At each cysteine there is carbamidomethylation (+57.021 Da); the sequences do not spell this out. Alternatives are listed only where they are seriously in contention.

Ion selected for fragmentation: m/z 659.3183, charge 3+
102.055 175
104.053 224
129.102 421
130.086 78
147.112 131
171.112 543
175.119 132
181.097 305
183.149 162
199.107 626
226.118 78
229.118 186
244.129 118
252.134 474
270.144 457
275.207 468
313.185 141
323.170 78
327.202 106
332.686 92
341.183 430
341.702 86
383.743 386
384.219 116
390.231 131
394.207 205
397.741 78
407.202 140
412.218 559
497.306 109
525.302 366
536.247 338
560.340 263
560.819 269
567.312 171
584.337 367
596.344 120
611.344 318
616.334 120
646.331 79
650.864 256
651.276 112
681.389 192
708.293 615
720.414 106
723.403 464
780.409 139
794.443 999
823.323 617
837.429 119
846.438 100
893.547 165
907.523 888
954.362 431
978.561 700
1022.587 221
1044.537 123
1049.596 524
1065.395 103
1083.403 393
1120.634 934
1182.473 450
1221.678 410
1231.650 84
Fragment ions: [(175.119, "y1 +R"), (407.202, "y3 +MT"), (536.247, "y4 +E"), (651.276, "y5 +D"), (708.293, "y6 +G"), (823.323, "y7 +D"), (954.362, "y8 +M"), (1083.403, "y9 +E"), (1182.473, "y10 +V"), (584.337, "b5"), (681.389, "b6 +P"), (397.741, "b7++ +I"), (893.547, "b8 +V"), (1022.587, "b9 +E"), (1065.395, "y9-H2O"), (567.312, "b5-NH3"), (332.686, "b6-NH3++"), (102.055, "imm(E)"), (104.053, "imm(M)")]
Peptide matches:
1. IKVENPIVEMDGDEMTR	0.99
Modified residues: none
Error: -3.0 ppm
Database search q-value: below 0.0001
Residues whose order the peaks leave open: I1-N5, M15-T16

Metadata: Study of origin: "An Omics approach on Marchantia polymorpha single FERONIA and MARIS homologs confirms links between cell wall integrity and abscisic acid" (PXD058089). Sample source (organism): Marchantia polymorpha. Sample details: run type: fraction series; material: thallus with rhizoids; pooled conditions: Tak-1, Tak-2, Mpfer-1, Mpmri-1; extract: strong cation exchange fractionation; fraction: SCX fraction 8. The peptides result from digestion with trypsin. Acquired on Q Exactive Plus with HCD.